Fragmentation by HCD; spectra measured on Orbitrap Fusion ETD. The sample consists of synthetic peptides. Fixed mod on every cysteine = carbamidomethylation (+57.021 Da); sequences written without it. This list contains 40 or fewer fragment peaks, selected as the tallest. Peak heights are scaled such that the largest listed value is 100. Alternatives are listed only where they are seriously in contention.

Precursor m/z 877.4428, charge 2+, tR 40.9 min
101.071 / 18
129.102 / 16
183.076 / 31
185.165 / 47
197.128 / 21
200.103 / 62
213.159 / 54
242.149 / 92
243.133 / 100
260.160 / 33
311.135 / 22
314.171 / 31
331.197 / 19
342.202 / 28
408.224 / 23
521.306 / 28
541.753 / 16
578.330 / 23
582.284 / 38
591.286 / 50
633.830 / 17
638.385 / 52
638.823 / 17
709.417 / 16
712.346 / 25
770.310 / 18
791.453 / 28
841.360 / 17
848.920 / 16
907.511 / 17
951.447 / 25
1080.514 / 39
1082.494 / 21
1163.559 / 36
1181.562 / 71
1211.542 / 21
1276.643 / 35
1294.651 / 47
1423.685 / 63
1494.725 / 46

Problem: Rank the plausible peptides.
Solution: VLELQAHCETLEAQL
Conf.: very strong

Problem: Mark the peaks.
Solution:
ion	m/z
y2	260.160
y3	331.197
b2	213.159
b3	342.202
b9	1080.514
b10	1181.562
b10(2+)	591.286
b11	1294.651
b12	1423.685
b12(2+)	712.346
b13	1494.725
y2-H2O	242.149
y2-NH3	243.133
y3-NH3	314.171
y9-H2O	1082.494
y9-H2O(2+)	541.753
b10-H2O	1163.559
b10-H2O(2+)	582.284
b11-H2O	1276.643
b11-H2O(2+)	638.823
a2	185.165
QA internal	200.103
imm(Q)	101.071